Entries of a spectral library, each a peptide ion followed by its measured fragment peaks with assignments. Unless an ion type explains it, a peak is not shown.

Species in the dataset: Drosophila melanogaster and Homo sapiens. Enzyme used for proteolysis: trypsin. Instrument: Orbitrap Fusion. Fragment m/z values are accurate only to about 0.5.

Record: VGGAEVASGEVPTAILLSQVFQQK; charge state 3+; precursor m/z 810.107
120.1 (rel. int. 68) imm. F
129.1 (rel. int. 39) a(2) or y(1)-H2O
147.1 (rel. int. 21) y(1)
275.2 (rel. int. 29) y(2)
385.1 (rel. int. 24) y(3)-H2O
403.2 (rel. int. 31) y(3)
414.2 (rel. int. 28) b(5)
513.3 (rel. int. 24) b(6)
550.2 (rel. int. 62) y(4)
551.1 (rel. int. 21) y(4) isotope
604.4 (rel. int. 100) b(14)-H2O++
613.3 (rel. int. 40) b(14)++
649.3 (rel. int. 30) y(5)
669.9 (rel. int. 43) b(15)++
726.6 (rel. int. 31) b(16)++
777.3 (rel. int. 30) y(6)
857.4 (rel. int. 70) b(10)
858.3 (rel. int. 31) b(10) isotope
864.3 (rel. int. 100) y(7)
865.3 (rel. int. 36) y(7) isotope
956.4 (rel. int. 67) b(11)
957.3 (rel. int. 36) b(11) isotope
977.4 (rel. int. 56) y(8)
978.4 (rel. int. 31) y(8) isotope
1090.5 (rel. int. 36) y(9)
1091.5 (rel. int. 20) y(9) isotope
1225.5 (rel. int. 25) b(14)
Confidence: 99%

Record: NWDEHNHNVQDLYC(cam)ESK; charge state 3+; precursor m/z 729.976
129.1 (rel. int. 65) y(1)-H2O
136.1 (rel. int. 31) imm. Y
147.1 (rel. int. 32) y(1)
159.1 (rel. int. 52) imm. W
234.2 (rel. int. 53) y(2)
273.1 (rel. int. 90) a(2)
345.1 (rel. int. 20) y(3)-H2O
363.1 (rel. int. 21) y(3)
467.3 (rel. int. 40) b(7)++
505.2 (rel. int. 22) y(4)-H2O
523.1 (rel. int. 43) y(4)
524.3 (rel. int. 100) b(8)++
545.4 (rel. int. 24) b(4)
681.5 (rel. int. 38) b(16)+++
682.3 (rel. int. 29) b(5)
686.3 (rel. int. 65) y(5)
695.3 (rel. int. 76) b(11)++
799.2 (rel. int. 37) y(6)
878.1 (rel. int. 22) y(14)-H2O++
887.2 (rel. int. 24) y(14)++
914.3 (rel. int. 39) y(7)
944.5 (rel. int. 83) y(15)++
978.3 (rel. int. 31) b(15)++
1042.6 (rel. int. 46) y(8)
Confidence: 99%